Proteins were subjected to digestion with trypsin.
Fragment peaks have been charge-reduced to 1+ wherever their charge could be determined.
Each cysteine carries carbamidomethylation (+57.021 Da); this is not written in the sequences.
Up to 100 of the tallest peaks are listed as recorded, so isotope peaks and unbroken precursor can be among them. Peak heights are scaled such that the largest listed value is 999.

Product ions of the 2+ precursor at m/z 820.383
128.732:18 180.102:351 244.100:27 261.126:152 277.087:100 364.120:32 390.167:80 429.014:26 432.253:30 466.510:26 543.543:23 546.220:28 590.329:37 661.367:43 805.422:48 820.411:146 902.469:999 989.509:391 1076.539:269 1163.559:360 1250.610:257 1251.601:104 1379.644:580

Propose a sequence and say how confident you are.
IM[Oxidation]ESSSSPGSASAGLSR - 99%

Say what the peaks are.
| m/z | ion |
|---|---|
| 432.25 | y4 |
| 590.33 | y6 |
| 661.37 | y7 |
| 805.42 | y9 |
| 902.47 | y10 |
| 989.51 | y11 |
| 1076.54 | y12 |
| 1163.56 | y13 |
| 1250.61 | y14 |
| 1379.64 | y15 |
| 261.13 | b2 |
| 390.17 | b3 |
| 546.22 | b5-H2O |
| 277.09 | M[Oxidation]E internal |
| 364.12 | M[Oxidation]ES internal |

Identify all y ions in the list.
y4, y6, y7, y9, y10, y11, y12, y13, y14 and y15.

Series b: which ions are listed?
b2 and b3.